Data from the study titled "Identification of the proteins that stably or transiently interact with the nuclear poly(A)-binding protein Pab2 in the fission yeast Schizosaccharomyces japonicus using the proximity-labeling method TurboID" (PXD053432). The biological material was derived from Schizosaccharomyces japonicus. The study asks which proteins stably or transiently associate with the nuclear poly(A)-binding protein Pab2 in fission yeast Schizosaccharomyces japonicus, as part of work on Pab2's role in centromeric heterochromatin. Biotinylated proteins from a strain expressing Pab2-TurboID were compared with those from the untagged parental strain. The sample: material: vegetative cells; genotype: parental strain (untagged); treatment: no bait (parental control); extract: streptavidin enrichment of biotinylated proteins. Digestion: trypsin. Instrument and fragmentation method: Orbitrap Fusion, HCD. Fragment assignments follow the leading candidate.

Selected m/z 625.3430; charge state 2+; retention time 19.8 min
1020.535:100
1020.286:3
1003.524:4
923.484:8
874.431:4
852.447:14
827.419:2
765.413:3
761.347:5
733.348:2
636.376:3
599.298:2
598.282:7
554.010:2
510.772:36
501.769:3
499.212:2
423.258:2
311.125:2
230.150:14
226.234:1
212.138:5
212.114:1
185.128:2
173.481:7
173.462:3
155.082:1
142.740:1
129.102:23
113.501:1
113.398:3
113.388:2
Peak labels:
- y3, 423.258
- y5, 636.376
- y6, 765.413
- y7, 852.447
- y8, 923.484
- y9, 1020.535
- y9++, 510.772
- b2, 230.150
- b8, 827.419
- y1-H2O, 129.102
- y9-H2O++, 501.769
- b2-H2O, 212.138
- int PASEN, 499.212
- int PASENV, 598.282
Suggested sequence: TKPASENVYLK
Estimated probability: 99%
Molecular formula: C56H92N14O18
Precursor mass error: +0.0 ppm
Share of listed intensity explained: 82%
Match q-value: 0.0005
Stretches of unproven order: T1-K2, N7-V8, Y9-K11